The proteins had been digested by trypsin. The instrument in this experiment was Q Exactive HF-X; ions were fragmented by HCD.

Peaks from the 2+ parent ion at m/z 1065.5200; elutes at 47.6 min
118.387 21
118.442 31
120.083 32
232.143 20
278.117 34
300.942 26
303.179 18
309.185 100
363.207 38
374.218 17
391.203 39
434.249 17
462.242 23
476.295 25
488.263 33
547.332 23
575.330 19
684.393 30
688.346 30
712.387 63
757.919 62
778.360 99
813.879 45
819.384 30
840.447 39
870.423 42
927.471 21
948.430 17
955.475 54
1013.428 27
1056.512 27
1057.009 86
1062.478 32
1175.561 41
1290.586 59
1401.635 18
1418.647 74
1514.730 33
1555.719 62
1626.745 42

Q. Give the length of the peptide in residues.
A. It contains 20 residues.

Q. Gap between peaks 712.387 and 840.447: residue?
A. The match is glutamine (Q): gap 128.060, residue mass 128.059.

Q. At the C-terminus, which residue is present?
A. R, that is, arginine.

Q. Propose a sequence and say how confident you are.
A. GYGILAHQDLNEMAENAAGR, 0.99

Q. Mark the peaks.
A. 232.143 y2, 278.117 b3, 303.179 y3, 363.207 a4, 374.218 y4, 391.203 b4, 488.263 y5, 547.332 a6, 575.330 b6, 684.393 a7, 688.346 y7, 712.387 b7, 778.360 y14(2+), 813.879 y15(2+), 819.384 y8, 840.447 b8, 870.423 y16(2+), 948.430 y9, 955.475 b9, 1056.512 precursor-18(2+), 1057.009 precursor-17(2+), 1062.478 y10, 1175.561 y11, 1290.586 y12, 1401.635 y13-17, 1418.647 y13, 1555.719 y14, 1626.745 y15

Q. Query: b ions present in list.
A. b3, b4, b6, b7, b8 and b9.